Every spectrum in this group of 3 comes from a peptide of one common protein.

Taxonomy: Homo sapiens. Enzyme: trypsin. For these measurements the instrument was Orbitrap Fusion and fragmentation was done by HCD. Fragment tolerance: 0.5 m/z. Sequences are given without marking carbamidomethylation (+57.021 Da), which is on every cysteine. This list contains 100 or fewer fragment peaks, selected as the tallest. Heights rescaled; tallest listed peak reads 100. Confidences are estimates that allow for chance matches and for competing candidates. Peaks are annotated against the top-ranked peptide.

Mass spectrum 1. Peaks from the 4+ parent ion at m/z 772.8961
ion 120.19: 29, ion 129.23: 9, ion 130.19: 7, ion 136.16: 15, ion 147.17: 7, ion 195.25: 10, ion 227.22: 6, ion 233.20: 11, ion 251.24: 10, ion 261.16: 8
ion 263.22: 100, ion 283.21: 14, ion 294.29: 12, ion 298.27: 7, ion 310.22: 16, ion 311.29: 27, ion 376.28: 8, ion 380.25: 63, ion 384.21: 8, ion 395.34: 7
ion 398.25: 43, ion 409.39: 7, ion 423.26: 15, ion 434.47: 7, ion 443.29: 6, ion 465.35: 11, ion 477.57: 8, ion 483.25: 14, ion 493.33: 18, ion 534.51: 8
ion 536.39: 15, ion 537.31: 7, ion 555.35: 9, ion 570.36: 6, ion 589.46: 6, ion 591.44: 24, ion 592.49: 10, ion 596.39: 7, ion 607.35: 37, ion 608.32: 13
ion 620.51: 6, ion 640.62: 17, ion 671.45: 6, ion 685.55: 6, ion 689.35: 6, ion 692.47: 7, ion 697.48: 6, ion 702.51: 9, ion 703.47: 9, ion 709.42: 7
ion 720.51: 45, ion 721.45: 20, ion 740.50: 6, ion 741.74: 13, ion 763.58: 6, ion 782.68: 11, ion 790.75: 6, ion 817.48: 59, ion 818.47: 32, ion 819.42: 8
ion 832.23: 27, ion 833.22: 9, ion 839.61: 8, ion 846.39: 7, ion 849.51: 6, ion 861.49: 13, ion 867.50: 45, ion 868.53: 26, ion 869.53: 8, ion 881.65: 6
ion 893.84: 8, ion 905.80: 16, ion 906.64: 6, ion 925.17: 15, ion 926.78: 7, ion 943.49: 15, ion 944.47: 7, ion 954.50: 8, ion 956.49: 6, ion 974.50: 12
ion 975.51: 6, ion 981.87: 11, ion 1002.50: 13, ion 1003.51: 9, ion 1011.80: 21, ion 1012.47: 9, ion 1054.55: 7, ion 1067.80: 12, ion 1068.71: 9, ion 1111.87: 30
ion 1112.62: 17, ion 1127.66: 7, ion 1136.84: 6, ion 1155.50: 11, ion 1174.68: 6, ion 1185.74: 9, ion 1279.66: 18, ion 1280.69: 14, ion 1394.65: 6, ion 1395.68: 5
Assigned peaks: 147.17 -> y1 +K; 294.29 -> y2 +F; 591.44 -> y5 +PTV; 817.48 -> y7 +PE; 409.39 -> y7^2; 1067.80 -> y9 +IH; 534.51 -> y9^2; 1279.66 -> y11 +PD; 640.62 -> y11^2; 1394.65 -> y12 +D; 763.58 -> y13^2 +M; 832.23 -> y14^2 +H; 881.65 -> y15^2 +V; 925.17 -> y16^2 +S; 1111.87 -> y19^2 +PYL; 741.74 -> y19^3; 195.25 -> b2 +HG; 310.22 -> b3 +D; 423.26 -> b4 +I; 536.39 -> b5 +L; 607.35 -> b6 +A; 867.50 -> b8 +LF; 434.47 -> b8^2; 1127.66 -> b10 +PY; 782.68 -> b14^2; 905.80 -> b16^2 +MD; 1011.80 -> b18^2 +PD; 1136.84 -> b20^2 +IH; 129.23 -> y1-H2O; 376.28 -> y3-NH3; 589.46 -> b6-H2O; 849.51 -> b8-H2O; 692.47 -> a7; 555.35 -> y14^3 or b10-H2O^2; 702.51 -> b7-H2O or y6-H2O; 720.51 -> y6 or b7; 981.87 -> y17^2 or b26^3; 120.19 -> immonium F; 136.16 -> immonium Y; 537.31 -> b5+i; 592.49 -> y5+i; 608.32 -> b6+i; 818.47 -> y7+i; 868.53 -> b8+i; 1068.71 -> y9+i; 1280.69 -> y11+i; 1395.68 -> y12+i
Best hit: HGDILALFPYLSVHMDPDIHPEPTVFK
Confidence: high, 98%

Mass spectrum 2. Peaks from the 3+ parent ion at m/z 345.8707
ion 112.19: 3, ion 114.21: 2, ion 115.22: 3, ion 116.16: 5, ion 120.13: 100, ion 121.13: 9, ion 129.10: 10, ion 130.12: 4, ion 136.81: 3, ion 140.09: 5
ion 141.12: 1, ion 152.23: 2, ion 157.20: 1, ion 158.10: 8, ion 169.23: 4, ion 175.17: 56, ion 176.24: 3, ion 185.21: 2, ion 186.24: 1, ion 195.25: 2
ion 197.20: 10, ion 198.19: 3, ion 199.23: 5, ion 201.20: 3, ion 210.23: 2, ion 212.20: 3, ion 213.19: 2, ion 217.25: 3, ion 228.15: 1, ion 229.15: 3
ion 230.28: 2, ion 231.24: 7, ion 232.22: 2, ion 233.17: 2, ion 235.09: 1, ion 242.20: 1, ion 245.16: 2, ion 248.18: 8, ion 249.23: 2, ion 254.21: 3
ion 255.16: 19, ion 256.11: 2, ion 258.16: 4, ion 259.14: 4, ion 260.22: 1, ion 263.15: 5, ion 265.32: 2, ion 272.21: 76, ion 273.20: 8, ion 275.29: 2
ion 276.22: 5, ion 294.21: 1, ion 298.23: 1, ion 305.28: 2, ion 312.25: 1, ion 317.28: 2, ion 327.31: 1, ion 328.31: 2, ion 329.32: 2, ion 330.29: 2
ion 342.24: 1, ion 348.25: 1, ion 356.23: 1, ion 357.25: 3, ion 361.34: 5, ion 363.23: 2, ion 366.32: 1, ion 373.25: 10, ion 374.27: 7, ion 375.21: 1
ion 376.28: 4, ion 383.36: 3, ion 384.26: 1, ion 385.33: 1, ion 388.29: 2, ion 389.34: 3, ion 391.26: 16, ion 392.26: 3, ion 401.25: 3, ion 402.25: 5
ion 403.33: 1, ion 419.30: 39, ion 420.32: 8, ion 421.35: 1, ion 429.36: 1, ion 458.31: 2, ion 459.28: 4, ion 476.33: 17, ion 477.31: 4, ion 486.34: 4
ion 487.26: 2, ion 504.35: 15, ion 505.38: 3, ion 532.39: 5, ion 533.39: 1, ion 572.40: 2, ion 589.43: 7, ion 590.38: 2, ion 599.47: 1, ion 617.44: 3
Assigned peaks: 175.17 -> y1 +R; 272.21 -> y2 +P; 419.30 -> y3 +F; 532.39 -> y4 +L; 276.22 -> b2 +KF; 391.26 -> b3 +D; 504.35 -> b4 +L; 617.44 -> b5 +L; 158.10 -> y1-NH3; 255.16 -> y2-NH3; 373.25 -> b3-H2O; 248.18 -> a2; 120.13 -> immonium F; 392.26 -> b3+i; 420.32 -> y3+i; 505.38 -> b4+i; 533.39 -> y4+i
Best hit: KFDLLFPR
Confidence: high, 99%

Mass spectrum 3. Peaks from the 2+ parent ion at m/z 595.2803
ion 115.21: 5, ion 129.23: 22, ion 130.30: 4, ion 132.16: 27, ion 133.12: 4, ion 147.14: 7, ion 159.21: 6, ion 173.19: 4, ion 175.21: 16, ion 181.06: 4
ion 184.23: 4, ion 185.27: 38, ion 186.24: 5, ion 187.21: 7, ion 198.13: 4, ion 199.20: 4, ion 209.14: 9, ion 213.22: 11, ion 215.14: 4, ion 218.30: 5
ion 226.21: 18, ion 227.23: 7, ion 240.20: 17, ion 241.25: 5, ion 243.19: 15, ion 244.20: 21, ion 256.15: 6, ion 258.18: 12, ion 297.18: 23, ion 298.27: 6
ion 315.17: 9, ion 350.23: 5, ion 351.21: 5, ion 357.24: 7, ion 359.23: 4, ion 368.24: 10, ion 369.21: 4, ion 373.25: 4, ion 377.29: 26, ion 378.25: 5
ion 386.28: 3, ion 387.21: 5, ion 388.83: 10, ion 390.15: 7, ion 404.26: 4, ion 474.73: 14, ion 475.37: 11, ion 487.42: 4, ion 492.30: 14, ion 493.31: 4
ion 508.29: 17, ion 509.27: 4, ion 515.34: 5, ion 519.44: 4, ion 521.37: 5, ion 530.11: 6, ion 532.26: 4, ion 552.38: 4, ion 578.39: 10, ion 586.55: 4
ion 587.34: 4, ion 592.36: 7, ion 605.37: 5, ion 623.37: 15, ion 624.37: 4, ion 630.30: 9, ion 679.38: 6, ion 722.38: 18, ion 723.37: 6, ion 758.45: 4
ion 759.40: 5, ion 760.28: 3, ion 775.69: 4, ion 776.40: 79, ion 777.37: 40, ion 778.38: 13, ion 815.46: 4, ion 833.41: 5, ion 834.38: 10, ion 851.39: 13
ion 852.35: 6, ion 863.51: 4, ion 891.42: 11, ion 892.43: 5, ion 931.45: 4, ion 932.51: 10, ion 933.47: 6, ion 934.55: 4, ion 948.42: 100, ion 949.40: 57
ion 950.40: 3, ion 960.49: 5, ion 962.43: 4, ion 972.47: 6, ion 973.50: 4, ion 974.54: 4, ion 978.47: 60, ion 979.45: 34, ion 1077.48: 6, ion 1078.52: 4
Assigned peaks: 147.14 -> y1 +K; 390.15 -> y3 +QD; 521.37 -> y4 +M; 592.36 -> y5 +A; 679.38 -> y6 +S; 776.40 -> y7 +P; 388.83 -> y7^2; 932.51 -> y9 +GV; 258.18 -> b2 +EQ; 315.17 -> b3 +G; 129.23 -> y1-H2O; 244.20 -> y2-H2O; 373.25 -> y3-NH3; 759.40 -> y7-NH3; 240.20 -> b2-H2O; 297.18 -> b3-H2O; 386.28 -> a4; 777.37 -> y7+i; 933.47 -> y9+i
Best hit: EQGVPSAMQDK
Confidence: high, 99%

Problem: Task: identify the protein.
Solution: 7-alpha-hydroxycholest-4-en-3-one 12-alpha-hydroxylase (CYP8B1, Q9UNU6).

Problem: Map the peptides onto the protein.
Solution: KFDLLFPR (208-215), EQGVPSAMQDK (264-274), HGDILALFPYLSVHMDPDIHPEPTVFK (378-404).

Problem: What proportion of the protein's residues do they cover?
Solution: 46/501 residues (9%).